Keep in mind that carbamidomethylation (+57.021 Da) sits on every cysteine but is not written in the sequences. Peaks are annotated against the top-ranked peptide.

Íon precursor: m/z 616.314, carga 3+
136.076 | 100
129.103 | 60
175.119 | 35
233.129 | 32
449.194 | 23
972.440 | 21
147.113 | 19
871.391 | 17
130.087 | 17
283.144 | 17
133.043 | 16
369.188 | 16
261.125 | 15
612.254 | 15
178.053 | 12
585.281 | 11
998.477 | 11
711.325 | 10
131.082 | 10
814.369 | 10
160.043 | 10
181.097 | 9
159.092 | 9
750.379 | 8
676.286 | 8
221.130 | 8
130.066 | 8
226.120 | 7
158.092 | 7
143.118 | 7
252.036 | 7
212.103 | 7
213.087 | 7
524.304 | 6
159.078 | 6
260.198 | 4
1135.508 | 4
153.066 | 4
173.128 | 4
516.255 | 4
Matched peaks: y1-H2O at 129.103, y1-NH3 at 130.087, imm. Y at 136.076, y1 at 147.113, y2 at 260.198, y4 at 524.304, b6 at 750.379, y9 at 998.477
Candidate sequences:
  MKETFLVSGSQDYTIK	strong
PTMs: none
Elemental formula: C82H131N19O27S
Theoretical neutral mass: 1845.9183 Da
Stretches of unproven order: M1-L6, S8-D12, Y13-T14

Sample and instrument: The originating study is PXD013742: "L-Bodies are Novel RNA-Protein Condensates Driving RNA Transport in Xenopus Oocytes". The sample under study is from Xenopus laevis. Conditions of this sample: material: oocyte lysate, cross-linked, size-exclusion void-volume fractions; time: stage II oocyte. Digestion: trypsin. The spectra were recorded on Q Exactive.